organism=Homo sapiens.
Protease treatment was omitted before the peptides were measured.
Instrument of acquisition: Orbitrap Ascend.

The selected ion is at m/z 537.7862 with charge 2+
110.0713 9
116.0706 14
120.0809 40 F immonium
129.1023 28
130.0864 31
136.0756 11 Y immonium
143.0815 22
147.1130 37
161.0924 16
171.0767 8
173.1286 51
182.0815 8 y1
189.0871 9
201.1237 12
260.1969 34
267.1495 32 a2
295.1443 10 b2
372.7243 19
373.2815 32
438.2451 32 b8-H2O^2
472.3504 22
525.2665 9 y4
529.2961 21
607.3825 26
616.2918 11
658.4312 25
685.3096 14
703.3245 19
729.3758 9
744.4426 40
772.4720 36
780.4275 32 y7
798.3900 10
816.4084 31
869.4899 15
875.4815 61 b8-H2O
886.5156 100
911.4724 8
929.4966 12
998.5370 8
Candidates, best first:
1. FFAAITNKY: probable
Chemical formula: C53H75N11O13; Calculated monoisotopic mass: 1073.5546 Da; Mass error: +3.0 ppm; Bond coverage: 3 of 8; Organism: Homo sapiens; Order not shown by the fragments: A3-I5, T6-K8
Probable second peptide in the scan: SLMHSFILK/2 at m/z 538.30, with y1 = 147.1130 | b2 = 201.1237 | y2 = 260.1969 | y3 = 373.2815 | y5 = 607.3825 | b6 = 703.3245 | y6 = 744.4426 | b7 = 816.4084 | b8 = 929.4966